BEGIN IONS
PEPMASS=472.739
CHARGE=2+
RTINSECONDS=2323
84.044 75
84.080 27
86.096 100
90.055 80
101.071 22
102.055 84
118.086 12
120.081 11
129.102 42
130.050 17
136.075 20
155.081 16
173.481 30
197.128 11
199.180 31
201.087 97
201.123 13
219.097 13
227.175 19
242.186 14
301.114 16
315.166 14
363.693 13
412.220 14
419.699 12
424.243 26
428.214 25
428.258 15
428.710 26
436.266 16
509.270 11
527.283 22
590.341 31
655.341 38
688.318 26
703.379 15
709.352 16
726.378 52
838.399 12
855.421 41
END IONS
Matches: {"LLNGEQAEA": "confident"}
Modifications: none; Explained intensity: 62%; Bond coverage: 5 of 8; Taxon: Homo sapiens; Stretches of unproven order: N3-E5
Peak annotations:
84.044	Imm-E-H2O
86.096	Imm-L/I
90.055	y1
101.071	Imm-Q
102.055	Imm-E
199.180	a2
201.087	y2-H2O
219.097	y2
227.175	b2
301.114	int. NGE
509.270	b5-H2O
527.283	b5
655.341	b6
709.352	b7-NH3
726.378	b7
838.399	b8-NH3
855.421	b8

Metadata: The sample derives from Homo sapiens. Sample details: run type: fraction series; strain: SK-N-MC expressing HLA-A*02:01; material: cells; health: Ewing sarcoma; treatment: interferon gamma; dose: 100 IU/mL; time: 24 h; extract: HLA class I peptides (bb7.2 immunoprecipitation); fraction: 10. A protease was not used on the sample before the peptides were measured. Run on Orbitrap Fusion, fragmented with HCD.